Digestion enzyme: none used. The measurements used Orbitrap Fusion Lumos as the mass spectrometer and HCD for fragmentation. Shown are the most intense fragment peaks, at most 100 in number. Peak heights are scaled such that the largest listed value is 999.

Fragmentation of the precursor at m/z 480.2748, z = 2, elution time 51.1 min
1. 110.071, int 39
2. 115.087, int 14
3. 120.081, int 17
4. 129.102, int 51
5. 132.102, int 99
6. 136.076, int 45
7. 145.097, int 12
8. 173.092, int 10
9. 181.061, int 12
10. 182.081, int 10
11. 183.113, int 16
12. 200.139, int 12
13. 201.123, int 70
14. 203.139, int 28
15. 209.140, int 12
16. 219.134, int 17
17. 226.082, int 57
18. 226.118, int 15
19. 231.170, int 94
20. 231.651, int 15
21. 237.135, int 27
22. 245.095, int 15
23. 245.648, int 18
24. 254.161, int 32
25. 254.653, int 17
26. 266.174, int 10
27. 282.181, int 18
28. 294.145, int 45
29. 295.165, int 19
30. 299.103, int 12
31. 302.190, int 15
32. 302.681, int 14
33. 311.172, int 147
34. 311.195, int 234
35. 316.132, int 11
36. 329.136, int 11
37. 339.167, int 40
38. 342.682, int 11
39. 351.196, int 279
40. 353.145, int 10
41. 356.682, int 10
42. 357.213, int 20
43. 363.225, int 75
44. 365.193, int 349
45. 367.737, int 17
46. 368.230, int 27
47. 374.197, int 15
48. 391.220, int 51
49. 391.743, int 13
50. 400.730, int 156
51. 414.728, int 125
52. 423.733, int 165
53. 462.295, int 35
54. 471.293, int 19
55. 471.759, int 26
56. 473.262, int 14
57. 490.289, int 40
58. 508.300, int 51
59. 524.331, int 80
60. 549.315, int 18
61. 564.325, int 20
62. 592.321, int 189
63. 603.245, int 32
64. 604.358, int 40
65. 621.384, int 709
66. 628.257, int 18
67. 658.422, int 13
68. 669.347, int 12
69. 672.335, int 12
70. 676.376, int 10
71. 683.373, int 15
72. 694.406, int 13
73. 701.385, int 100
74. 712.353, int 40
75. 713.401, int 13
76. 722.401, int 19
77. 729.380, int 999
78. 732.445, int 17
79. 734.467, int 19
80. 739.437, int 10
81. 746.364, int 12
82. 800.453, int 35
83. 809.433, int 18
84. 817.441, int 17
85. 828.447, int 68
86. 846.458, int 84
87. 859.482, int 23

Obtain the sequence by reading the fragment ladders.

Taking the precursor at m/z 480.2748 with its charge of 2+, we get a neutral mass of 958.535 Da.

Stepping through the y ions from the C-terminus, beginning from water plus a proton (19.018):
y1 132.102: +113.084 = L/I
y2 231.170: +99.068 = V
y3 368.230: +137.060 = H
y4 524.331: +156.101 = R
y5 621.384: +97.053 = P
y6 734.467: +113.083 = L/I
Mass difference, last y ion to MH+: 225.08 = residues not identified by this step

b series, N-terminal residue first, counted from a proton (1.007):
b? 226.082: +225.075 = residues not identified by this step
b? 339.167: +113.085 = L/I
b? 592.321: +253.154 = possibly P + R
b? 729.380: +137.059 = H
b? 828.447: +99.067 = V
Last b -> MH+ - H2O (whole peptide): 113.08 = L/I

What the steps support is [gap 225.075]LPRHVL; they leave the rest open. Leu and Ile weigh the same, so both are written L.

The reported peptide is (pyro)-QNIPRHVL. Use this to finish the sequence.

225.075 = (pyro)-QN (calculated 225.075)
Total: 958.535 Da calculated, 958.535 Da from the precursor.

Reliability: 0.99
Peak annotations:
y1: 132.102
y2: 231.170
y3: 368.230
y4: 524.331
y5: 621.384
y5++: 311.195
y6: 734.467
y6++: 367.737
b2: 226.082
b3: 339.167
b5: 592.321
b6: 729.380
b6++: 365.193
b7: 828.447
b7++: 414.728
y5-NH3: 604.358
y5-NH3++: 302.681
b6-NH3: 712.353
b6-NH3++: 356.682
a3: 311.172
a5: 564.325
a6: 701.385
a7: 800.453
precursor-NH3++: 471.759
internal HV-CO: 209.140
internal HV: 237.135
internal PR: 254.161
internal PRH: 391.220
internal PRHV: 490.289
imm(H): 110.071